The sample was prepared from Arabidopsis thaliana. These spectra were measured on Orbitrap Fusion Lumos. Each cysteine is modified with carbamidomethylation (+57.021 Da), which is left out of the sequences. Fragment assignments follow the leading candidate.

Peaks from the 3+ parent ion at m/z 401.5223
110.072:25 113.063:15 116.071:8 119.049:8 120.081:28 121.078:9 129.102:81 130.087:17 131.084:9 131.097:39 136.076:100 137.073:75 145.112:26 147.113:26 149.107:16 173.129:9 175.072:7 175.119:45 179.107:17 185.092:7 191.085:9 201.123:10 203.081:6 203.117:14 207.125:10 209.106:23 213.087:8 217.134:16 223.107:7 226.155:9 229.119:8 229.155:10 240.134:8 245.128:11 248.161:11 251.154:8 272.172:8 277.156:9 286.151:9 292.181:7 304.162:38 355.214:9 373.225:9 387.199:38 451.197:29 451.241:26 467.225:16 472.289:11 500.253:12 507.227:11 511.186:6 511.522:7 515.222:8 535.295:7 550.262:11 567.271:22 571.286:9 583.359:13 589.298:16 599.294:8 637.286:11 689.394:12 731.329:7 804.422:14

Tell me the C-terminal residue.
R = arginine.

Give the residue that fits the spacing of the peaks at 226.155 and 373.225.
With a residue mass of 147.068, phenylalanine (F) matches the gap of 147.070.

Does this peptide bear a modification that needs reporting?
Yes. Reportable: oxidation on M7.

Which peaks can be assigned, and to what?
y1 +R 175.119 | y2 +E 304.162 | y3 +M(+15.99) 451.197 | b2 +KP 226.155 | b3 +F 373.225 | b5 +ES 589.298 | y2-H2O 286.151 | y3-CH4SO 387.199 | y4-CH4SO 550.262 | y5-CH4SO 637.286 | b3-H2O 355.214 | b5-H2O 571.286 | immonium F 120.081 | immonium Y 136.076

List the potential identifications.
KPFESYM(+15.99)ER - almost certain, 99%

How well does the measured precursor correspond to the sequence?
From the calculated m/z, 401.5219, an error of +1.1 ppm follows.